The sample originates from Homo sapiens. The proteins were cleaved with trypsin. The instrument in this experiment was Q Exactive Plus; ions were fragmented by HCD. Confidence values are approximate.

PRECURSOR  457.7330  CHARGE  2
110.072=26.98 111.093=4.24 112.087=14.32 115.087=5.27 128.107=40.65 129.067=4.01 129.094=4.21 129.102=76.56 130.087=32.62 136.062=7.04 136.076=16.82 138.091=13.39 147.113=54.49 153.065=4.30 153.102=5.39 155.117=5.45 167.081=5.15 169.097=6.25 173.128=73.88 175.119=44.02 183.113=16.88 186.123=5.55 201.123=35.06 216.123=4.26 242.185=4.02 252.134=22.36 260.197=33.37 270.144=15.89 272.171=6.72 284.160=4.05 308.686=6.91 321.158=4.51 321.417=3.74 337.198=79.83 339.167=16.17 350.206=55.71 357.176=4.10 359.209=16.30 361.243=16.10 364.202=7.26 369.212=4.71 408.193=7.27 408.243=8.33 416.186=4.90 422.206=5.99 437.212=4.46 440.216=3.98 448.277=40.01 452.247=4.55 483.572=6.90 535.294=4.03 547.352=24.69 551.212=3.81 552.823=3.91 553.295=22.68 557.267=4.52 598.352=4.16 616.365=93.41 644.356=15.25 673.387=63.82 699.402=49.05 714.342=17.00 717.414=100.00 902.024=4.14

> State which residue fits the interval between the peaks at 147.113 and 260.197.
The gap comes to 113.084. The residue that fits is leucine or isoleucine (L/I), residue mass 113.084.

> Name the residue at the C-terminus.
K, that is, lysine.

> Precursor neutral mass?
With 1.00728 as the proton mass, (m/z − 1.00728) × 2 = 913.451 Da.

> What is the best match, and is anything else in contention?
VTS(+79.97)VSTLK (confidence 99%)

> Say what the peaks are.
* 129.10 = y1-H2O
* 130.09 = y1-NH3
* 147.11 = y1
* 173.13 = a2
* 183.11 = b2-H2O
* 201.12 = b2
* 242.19 = y2-H2O
* 260.20 = y2
* 270.14 = b3-H3PO4
* 308.69 = y6-H3PO4++
* 359.21 = y7-H3PO4++
* 361.24 = y3
* 369.21 = b4-H3PO4
* 448.28 = y4
* 616.37 = y6-H3PO4
* 714.34 = y6
* 717.41 = y7-H3PO4

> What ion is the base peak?
m/z 717.414, ion y7-H3PO4, the last 7 residues (TSVSTLK), charge 1+ after loss of phosphoric acid.

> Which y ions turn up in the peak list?
y1, y2, y3, y4 and y6.

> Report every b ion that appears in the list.
b2.